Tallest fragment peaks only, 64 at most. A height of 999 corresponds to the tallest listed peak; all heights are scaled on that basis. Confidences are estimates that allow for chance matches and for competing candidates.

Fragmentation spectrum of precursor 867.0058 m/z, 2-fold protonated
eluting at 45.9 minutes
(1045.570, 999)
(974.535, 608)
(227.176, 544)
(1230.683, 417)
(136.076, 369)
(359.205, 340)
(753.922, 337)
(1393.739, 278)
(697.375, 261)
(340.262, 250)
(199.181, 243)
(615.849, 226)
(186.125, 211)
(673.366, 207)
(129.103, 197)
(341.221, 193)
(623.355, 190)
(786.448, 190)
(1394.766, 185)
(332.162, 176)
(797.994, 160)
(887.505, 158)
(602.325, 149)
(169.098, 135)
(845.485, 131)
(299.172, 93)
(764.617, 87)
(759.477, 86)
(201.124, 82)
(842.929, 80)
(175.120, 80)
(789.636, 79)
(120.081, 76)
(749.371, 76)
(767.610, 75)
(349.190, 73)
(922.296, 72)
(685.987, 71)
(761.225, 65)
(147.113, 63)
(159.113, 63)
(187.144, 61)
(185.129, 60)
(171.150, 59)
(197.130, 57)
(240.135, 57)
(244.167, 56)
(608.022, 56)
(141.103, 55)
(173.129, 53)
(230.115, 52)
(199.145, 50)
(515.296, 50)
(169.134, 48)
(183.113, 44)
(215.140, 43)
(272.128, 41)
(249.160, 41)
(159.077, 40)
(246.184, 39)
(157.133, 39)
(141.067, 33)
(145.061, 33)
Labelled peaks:
175.120 → y1
359.205 → y3
515.296 → y5
602.325 → y6
673.366 → y7
786.448 → y8
887.505 → y9
974.535 → y10
1045.570 → y11
1230.683 → y12
615.849 → y12++
1393.739 → y13
697.375 → y13++
753.922 → y14++
227.176 → b2
340.262 → b3
759.477 → b6
199.181 → a2
141.067 → int AS-H2O
145.061 → int SG
157.133 → int LA-CO
159.077 → int AS
169.134 → int VP-CO
185.129 → int LA
187.144 → int TL-CO
197.130 → int VP
215.140 → int TL
349.190 → int YK[Carbamidomethyl]
136.076 → Y immonium
Candidate: LLIYK[Carbamidomethyl]ASTLASGVPSR (prob. 90%)
Modified residues: carbamidomethylation on K5
Molecular formula: C78H133N21O23
Error: +5.0 ppm
Share of listed intensity explained: 66%
Order not fixed by the main ion series: G12-V13, P14-S15

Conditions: The biological material was derived from Homo sapiens. Experimental condition: strain: THP-1; material: nuclear lysate; treatment: anti-QKI5 immunoprecipitation. The peptides come from proteins digested with trypsin. Instrument: Q Exactive; fragmentation: HCD.